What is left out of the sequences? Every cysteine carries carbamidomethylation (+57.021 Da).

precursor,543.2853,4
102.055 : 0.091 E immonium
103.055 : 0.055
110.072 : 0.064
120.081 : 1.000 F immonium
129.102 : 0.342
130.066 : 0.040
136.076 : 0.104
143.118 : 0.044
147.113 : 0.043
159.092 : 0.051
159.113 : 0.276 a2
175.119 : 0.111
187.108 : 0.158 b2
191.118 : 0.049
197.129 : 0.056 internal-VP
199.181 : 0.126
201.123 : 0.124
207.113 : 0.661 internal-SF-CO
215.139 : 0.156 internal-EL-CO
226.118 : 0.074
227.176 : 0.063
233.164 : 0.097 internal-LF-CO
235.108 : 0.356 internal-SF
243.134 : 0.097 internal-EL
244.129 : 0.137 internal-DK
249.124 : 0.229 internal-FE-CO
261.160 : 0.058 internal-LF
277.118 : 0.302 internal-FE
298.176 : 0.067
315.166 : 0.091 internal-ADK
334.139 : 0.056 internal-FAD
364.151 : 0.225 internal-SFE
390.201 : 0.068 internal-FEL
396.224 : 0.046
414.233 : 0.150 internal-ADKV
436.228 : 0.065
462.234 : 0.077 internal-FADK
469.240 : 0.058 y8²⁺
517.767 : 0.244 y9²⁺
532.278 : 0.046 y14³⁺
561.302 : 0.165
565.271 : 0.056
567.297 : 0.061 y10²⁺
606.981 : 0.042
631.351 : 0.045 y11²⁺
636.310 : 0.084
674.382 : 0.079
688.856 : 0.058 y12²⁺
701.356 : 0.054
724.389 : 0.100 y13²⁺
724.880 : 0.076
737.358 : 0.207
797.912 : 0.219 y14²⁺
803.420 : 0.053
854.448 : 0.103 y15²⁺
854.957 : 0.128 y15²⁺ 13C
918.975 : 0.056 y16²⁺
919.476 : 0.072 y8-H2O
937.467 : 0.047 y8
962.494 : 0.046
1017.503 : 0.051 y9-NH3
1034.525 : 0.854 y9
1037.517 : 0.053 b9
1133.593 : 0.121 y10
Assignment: VSFELFADKVPKTAEN(deam)FRA [0.99]
Modified residues: deamidation on N16
Chemical formula: C100H152N24O30
Mass error: +0.7 ppm
Share of listed intensity explained: 74%
Backbone bonds with an ion: 10 of 18
Taxon: Homo sapiens

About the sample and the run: The sample originates from Homo sapiens. Sample conditions: material: formalin-fixed paraffin-embedded tumor tissue; clinical group: diffuse large B-cell lymphoma; mixed: patient tumor and super-SILAC cell line standard; extract: tryptic peptides, strong anion exchange fractionation. MS2 fragmentation method: HCD.